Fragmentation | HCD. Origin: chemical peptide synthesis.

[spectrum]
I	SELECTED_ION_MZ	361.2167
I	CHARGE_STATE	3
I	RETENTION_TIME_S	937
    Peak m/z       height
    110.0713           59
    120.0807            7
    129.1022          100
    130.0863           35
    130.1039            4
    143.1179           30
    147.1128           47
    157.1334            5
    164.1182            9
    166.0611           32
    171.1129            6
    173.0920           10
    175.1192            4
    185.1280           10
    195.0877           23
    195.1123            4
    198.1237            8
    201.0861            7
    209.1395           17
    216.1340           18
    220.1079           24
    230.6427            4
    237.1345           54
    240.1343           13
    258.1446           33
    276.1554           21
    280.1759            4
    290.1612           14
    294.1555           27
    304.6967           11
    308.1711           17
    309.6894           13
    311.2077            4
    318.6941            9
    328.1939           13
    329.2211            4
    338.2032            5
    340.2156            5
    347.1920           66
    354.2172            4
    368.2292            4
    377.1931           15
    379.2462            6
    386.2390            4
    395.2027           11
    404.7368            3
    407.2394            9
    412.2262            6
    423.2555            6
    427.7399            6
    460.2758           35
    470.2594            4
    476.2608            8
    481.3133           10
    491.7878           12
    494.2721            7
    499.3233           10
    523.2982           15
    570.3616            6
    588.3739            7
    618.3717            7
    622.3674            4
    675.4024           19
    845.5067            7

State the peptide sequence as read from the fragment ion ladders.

With a charge of 3+, the precursor at m/z 361.2167 amounts to 1080.628 Da as a neutral molecule.

y ions in order from the C-terminus, measured from water plus a proton (19.018):
y1 147.1128: +128.0950 = K
y2 276.1554: +129.0426 = E
y3 347.1920: +71.0366 = A
y4 460.2758: +113.0838 = L/I
y5 588.3739: +128.0981 = K
y6 675.4024: +87.0285 = S
y8 845.5067: +170.1043 = a gap (could be A + V, or G + L/I, in either order)
The whole peptide (MH+) lies 236.13 above the last y ion, matching a gap (could be H + V, in either order)

b series, read from the N-terminus, starting from a proton (1.007):
b2 237.1345: +236.1272 = a gap (could be H + V, in either order)
b3 294.1555: +57.0210 = G
b4 407.2394: +113.0839 = L/I
b5 494.2721: +87.0327 = S
b6 622.3674: +128.0953 = K

Putting the steps together: {236.1272}GLSKLAEK. This is not a full sequence. L stands for leucine or isoleucine, which have the same mass.

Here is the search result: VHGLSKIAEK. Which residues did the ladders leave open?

The gap of 236.1272 is VH, calculated 236.127.
Whole peptide: calculated 1080.629 Da, measured 1080.628.

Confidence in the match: very high
Interpreted peaks:
  129.10 y1-H2O
  347.19 y3
  110.07 immonium H
  237.13 b2
  147.11 y1
  130.09 y1-NH3
  460.28 y4
  258.14 y2-H2O
  143.12 internal-GL-CO
  294.16 b3
  195.09 internal-HG
  276.16 y2
  675.40 y6
  216.13 internal-SK
  209.14 a2
  308.17 internal-HGL
  328.19 y9+++
  491.79 y9++
  395.20 internal-HGLS
  173.09 internal-AE-CO
  185.13 internal-IA
  407.24 b4
  476.26 b5-H2O
  198.12 internal-SK-H2O
  494.27 b5
  845.51 y8
  201.09 internal-AE
  588.37 y5
  379.25 a4
  171.11 internal-GL
  570.36 y5-H2O
  423.26 y8++
  338.20 y6++
  157.13 internal-IA-CO
  368.23 b7++
  329.22 internal-LSK
  130.10 y1-H2O isotope
  622.37 b6
  311.21 internal-LSK-H2O
  386.24 internal-GLSK
  230.64 y4++